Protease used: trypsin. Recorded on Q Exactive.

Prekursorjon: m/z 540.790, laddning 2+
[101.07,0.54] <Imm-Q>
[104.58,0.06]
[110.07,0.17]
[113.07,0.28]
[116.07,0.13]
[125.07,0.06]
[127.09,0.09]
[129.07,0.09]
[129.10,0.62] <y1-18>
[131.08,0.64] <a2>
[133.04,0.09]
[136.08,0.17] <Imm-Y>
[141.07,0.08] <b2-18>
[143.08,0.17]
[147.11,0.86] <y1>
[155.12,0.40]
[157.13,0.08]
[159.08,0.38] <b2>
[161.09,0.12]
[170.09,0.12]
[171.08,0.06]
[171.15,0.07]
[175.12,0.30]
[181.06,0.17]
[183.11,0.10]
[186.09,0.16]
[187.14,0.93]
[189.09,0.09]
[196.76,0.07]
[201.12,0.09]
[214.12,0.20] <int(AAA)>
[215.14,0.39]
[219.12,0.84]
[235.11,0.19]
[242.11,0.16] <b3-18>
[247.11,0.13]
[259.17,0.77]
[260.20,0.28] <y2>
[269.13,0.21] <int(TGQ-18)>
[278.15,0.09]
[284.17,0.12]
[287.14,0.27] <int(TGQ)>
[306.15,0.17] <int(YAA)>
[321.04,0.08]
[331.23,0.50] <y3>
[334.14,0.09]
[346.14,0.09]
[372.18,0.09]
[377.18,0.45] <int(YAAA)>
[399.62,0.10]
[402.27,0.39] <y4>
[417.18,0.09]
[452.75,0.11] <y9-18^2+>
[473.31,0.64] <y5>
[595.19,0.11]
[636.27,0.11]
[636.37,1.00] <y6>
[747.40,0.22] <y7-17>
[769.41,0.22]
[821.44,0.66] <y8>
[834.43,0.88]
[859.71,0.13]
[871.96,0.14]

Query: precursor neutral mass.
1079.565 Da, calculated as (m/z − 1.00728) × 2.

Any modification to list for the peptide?
None to report.

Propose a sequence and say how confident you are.
ASTGQYAAAIK
Confidence in the match: 99%

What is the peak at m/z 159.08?
That's b2 at m/z 159.08, in other words the first 2 residues (AS), charge 1+.

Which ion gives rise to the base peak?
The peak at m/z 636.37 comes from y6, that is, the last 6 residues (YAAAIK), charge 1+.

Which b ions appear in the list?
b2.